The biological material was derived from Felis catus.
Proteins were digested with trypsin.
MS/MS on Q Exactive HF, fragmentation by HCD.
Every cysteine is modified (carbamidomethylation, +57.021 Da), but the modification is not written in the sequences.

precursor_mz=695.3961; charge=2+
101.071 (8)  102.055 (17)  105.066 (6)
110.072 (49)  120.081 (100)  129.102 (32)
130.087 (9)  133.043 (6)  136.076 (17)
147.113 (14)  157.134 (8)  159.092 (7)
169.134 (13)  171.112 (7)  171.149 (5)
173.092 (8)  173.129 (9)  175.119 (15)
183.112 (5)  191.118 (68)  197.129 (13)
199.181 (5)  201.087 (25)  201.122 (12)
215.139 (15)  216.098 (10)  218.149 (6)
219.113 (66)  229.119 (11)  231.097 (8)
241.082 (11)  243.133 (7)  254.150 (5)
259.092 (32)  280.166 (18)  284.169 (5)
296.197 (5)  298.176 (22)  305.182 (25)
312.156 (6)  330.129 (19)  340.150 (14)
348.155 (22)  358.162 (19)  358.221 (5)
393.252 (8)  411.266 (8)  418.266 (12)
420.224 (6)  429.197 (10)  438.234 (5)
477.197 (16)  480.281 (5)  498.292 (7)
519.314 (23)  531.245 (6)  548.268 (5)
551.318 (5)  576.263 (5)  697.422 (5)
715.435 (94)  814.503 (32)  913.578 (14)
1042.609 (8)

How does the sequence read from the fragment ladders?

Precursor neutral mass is 1388.778 Da (m/z 695.3961, charge state 2+).

y series, read from the C-terminus, beginning at water plus a proton (19.018):
y1 147.113: +128.095 = K
y2 218.149: +71.036 = A
y3 305.182: +87.033 = S
y4 418.266: +113.084 = L/I
y5 519.314: +101.048 = T
y7 715.435: +196.121 = maybe P + V; order not shown
y8 814.503: +99.068 = V
y9 913.578: +99.075 = V
y10 1042.609: +129.031 = E
MH+ minus the last y ion: 347.18 = an unresolved gap

b ladder, starting at 1.007 for a proton, read from the N-terminus:
b2 219.113: +218.106 = maybe A + F; order not shown
b3 348.155: +129.042 = E
b4 477.197: +129.042 = E
b5 576.263: +99.066 = V

Combined: <218.106>EEVV<196.121>TLSAK. These steps give only the mass of each gap. Any L could be I.

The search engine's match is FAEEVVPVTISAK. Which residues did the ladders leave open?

218.106 Da is FA, whose residues add up to 218.106.
196.121 Da is PV, whose residues add up to 196.121.
The whole peptide comes to 1388.755 Da, against 1388.778 measured.

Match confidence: very strong, 99%
Peak assignments:
* 147.113 = y1
* 218.149 = y2
* 305.182 = y3
* 418.266 = y4
* 519.314 = y5
* 715.435 = y7
* 358.221 = y7^2+
* 814.503 = y8
* 913.578 = y9
* 1042.609 = y10
* 219.113 = b2
* 348.155 = b3
* 477.197 = b4
* 576.263 = b5
* 129.102 = y1-H2O
* 130.087 = y1-NH3
* 201.122 = y2-NH3
* 697.422 = y7-H2O
* 191.118 = a2
* 548.268 = a5
* 169.134 = internal VP-CO
* 173.092 = internal AE-CO
* 197.129 = internal VP
* 201.087 = internal AE
* 215.139 = internal TI
* 229.119 = internal EV
* 231.097 = internal EE-CO
* 241.082 = internal EE-H2O
* 259.092 = internal EE
* 280.166 = internal PVT-H2O
* 296.197 = internal VVP
* 298.176 = internal PVT
* 330.129 = internal AEE
* 340.150 = internal EEV-H2O
* 358.162 = internal EEV
* 429.197 = internal AEEV
* 498.292 = internal PVTIS
* 102.055 = imm(E)
* 120.081 = imm(F)